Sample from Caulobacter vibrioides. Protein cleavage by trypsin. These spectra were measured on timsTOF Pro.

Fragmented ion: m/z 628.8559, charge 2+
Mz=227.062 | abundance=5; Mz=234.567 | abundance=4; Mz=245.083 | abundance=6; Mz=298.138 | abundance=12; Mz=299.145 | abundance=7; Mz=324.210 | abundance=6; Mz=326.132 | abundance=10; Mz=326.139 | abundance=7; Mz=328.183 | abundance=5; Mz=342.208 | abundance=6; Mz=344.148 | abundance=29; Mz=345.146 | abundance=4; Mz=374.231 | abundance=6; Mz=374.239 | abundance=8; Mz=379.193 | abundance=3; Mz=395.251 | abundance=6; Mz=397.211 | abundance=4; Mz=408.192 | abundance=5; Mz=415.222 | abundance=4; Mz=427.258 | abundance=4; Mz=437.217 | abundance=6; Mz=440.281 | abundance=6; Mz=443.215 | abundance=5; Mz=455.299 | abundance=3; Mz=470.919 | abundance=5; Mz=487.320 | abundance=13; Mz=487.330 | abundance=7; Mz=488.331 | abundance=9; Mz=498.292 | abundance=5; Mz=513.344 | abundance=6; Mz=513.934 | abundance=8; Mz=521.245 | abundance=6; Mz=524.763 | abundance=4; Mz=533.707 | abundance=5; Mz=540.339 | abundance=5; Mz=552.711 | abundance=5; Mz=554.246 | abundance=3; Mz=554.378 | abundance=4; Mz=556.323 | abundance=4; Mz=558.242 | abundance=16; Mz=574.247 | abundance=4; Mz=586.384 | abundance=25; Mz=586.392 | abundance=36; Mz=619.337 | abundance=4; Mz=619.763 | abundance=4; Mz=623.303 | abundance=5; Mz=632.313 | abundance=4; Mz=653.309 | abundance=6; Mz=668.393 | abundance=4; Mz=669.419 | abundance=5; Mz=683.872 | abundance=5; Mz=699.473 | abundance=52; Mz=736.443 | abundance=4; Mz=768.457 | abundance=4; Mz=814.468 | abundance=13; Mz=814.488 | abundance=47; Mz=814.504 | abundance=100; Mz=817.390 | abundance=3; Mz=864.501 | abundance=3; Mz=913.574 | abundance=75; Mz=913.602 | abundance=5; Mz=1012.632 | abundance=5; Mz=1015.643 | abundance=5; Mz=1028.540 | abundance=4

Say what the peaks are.
374.24 (y3 +NIK), 487.32 (y4 +L), 586.39 (y5 +V), 699.47 (y6 +I), 814.50 (y7 +D), 913.57 (y8 +V), 1012.63 (y9 +V), 344.15 (b3 +EDV), 443.22 (b4 +V), 558.24 (b5 +D), 326.13 (b3-H2O), 653.31 (b6-H2O), 415.22 (a4), 427.26 (int. VVDI)

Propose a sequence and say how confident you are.
EDVVDIVLNIK
Confidence in the match: 99%
Next best: none

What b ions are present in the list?
b3, b4 and b5.

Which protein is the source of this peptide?
DNA-directed RNA polymerase subunit alpha (rpoA, Q9A8S9), residues 79 to 89.

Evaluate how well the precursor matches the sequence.
That is an error of -4.1 ppm, since the calculated m/z is 628.8585.